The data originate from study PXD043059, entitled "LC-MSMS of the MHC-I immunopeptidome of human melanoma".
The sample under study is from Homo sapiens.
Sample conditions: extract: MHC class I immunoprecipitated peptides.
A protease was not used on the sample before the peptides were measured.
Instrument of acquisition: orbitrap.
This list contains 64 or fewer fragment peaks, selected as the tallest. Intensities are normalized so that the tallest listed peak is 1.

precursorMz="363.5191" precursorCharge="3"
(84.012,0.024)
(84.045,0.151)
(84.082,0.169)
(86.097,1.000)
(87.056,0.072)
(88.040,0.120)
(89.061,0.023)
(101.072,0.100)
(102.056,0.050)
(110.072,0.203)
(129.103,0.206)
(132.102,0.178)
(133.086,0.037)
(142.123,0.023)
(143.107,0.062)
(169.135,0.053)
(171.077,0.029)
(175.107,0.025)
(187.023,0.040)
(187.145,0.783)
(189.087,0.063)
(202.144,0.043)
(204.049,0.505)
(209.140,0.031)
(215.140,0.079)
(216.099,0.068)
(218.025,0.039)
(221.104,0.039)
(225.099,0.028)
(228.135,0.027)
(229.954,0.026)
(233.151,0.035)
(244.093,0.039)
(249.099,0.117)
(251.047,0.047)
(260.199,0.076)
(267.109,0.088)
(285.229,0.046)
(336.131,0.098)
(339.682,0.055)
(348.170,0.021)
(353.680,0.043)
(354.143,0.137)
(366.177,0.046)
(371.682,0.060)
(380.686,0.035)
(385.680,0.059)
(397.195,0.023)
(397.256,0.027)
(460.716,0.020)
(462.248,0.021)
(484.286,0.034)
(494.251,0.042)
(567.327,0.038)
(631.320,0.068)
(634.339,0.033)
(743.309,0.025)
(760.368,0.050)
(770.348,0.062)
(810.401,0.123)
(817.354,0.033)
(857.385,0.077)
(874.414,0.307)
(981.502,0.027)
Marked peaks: y1 +L at 132.102; y2 +K at 260.199; y3 +H at 397.256; y4 +S at 484.286; y5 +M(ox) at 631.320; y6 +E at 760.368; y6^2 at 380.686; y7 +N at 874.414; y8^2 +L at 494.251; b2 +TL at 215.140; y5-64 at 567.327; y6-18^2 at 371.682; y7-17 at 857.385; y8-64^2 at 462.248; a2 at 187.145; internal NE-28 at 216.099; internal SH at 225.099; internal LN at 228.135; internal NE at 244.093; imm. E-18 at 84.045; imm. K-17 at 84.082; imm. L/I at 86.097; imm. N at 87.056; imm. E at 102.056; imm. H at 110.072
Proposed peptide: TLNEM(ox)SHKL
Probability: 0.99
Modifications: oxidation on M5
Mass error: +2.1 ppm
Cleavages seen: 8 of 8
From protein: Magnesium transporter NIPA2 (NIPA2, Q8N8Q9)
Protein positions: 138-146
Precursor neutral mass: 1087.535 Da
Order not shown by the fragments: none